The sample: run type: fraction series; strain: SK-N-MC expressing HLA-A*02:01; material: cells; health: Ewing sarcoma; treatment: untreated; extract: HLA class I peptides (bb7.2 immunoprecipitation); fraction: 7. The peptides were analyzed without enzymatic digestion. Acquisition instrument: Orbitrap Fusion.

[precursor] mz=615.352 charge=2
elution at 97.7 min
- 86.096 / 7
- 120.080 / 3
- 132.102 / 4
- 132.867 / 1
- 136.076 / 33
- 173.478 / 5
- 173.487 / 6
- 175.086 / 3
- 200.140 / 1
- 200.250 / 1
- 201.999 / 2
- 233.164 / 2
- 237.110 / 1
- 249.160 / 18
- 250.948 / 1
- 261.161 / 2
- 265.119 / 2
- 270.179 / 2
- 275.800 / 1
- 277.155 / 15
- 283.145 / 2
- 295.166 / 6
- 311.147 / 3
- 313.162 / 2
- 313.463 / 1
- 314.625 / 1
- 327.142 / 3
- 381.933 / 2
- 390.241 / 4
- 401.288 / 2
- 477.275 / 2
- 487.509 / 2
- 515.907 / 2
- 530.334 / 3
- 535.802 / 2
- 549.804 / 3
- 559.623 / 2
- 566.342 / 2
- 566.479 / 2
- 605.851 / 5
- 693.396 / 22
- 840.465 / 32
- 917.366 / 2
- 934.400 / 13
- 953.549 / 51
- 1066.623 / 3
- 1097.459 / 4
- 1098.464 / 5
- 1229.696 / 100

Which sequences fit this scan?
#1 YLLFYERIL (confident, 99%)

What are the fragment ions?
y1 +L (132.10), y3 +RI (401.29), y4 +E (530.33), y5 +Y (693.40), y6 +F (840.47), y7 +L (953.55), y7^2 (477.28), y8 +L (1066.62), b2 +YL (277.16), b3 +L (390.24), b8^2 (549.80), a2 (249.16), precursor (1229.70), int. LF-CO (233.16), int. LF (261.16), immonium L/I (86.10), immonium F (120.08), immonium Y (136.08)

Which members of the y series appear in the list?
y1, y3, y4, y5, y6, y7 and y8.

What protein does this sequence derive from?
Ubiquitin carboxyl-terminal hydrolase 16 (USP16, Q9Y5T5), residues 815 to 823.